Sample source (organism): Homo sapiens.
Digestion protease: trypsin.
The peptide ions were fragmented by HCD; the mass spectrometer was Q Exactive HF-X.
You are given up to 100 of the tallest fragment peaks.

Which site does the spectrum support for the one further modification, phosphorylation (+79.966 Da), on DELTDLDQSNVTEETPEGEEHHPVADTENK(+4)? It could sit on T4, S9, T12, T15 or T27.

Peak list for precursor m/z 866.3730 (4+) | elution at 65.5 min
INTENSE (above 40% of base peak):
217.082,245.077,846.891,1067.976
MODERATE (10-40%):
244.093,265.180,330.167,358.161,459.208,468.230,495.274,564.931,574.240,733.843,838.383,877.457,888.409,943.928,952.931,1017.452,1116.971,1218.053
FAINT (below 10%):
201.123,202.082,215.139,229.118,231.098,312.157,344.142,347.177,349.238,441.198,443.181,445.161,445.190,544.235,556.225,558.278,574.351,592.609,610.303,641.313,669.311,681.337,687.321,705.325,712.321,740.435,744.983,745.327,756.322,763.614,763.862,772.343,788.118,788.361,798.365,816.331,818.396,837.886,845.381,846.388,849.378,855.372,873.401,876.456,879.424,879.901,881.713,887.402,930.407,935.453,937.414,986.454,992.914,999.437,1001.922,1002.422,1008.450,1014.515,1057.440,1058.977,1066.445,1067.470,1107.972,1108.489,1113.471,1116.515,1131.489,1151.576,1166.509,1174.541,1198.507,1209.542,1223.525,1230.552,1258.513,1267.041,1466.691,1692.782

T15 accounts for y(16)++ at 937.414, y(17)++ at 1001.922 and y(18)++ at 1066.445, which T12 cannot do. The ions y(18)++ at 1066.445, y(19)++ at 1116.971 and y(20)++ at 1166.509 fit T15 and not S9. The signal assigned to b(4) at 459.208, b(5) at 574.240 and y(19)++ at 1116.971 is compatible with T15 and not with T4. The site of modification is T15; the peptide is DELTDLDQSNVTEET(ph)PEGEEHHPVADTENK(+4).

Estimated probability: 0.99
Explained peaks:
265.180,y(2)
495.274,y(4)
610.303,y(5)
681.337,y(6)
877.457,y(8)
1014.515,y(9)
1151.576,y(10)
705.325,y(12)++
1466.691,y(13)
733.843,y(13)++
798.365,y(14)++
1692.782,y(15)
846.891,y(15)++
564.931,y(15)+++
937.414,y(16)++
1001.922,y(17)++
1066.445,y(18)++
1116.971,y(19)++
744.983,y(19)+++
1166.509,y(20)++
1223.525,y(21)++
1267.041,y(22)++
245.077,b(2)
358.161,b(3)
459.208,b(4)
574.240,b(5)
687.321,b(6)
930.407,b(8)
1017.452,b(9)
1131.489,b(10)
1230.552,b(11)
837.886,y(15)-H2O++
838.383,y(15)-NH3++
888.409,y(16)-H3PO4++
952.931,y(17)-H3PO4++
992.914,y(17)-H2O++
1057.440,y(18)-H2O++
1067.976,y(19)-H3PO4++
1107.972,y(19)-H2O++
1174.541,y(21)-H3PO4++
1218.053,y(22)-H3PO4++
1258.513,y(22)-NH3++
441.198,b(4)-H2O
556.225,b(5)-H2O
669.311,b(6)-H2O
999.437,b(9)-H2O
1113.471,b(10)-H2O
217.082,a(2)
330.167,a(3)
201.123,internal VT
202.082,internal SN
215.139,internal LT
229.118,internal DL
231.098,internal TE
244.093,internal DQ
445.161,internal EGEE
445.190,internal TDLD
1002.422,y(17)++ isotope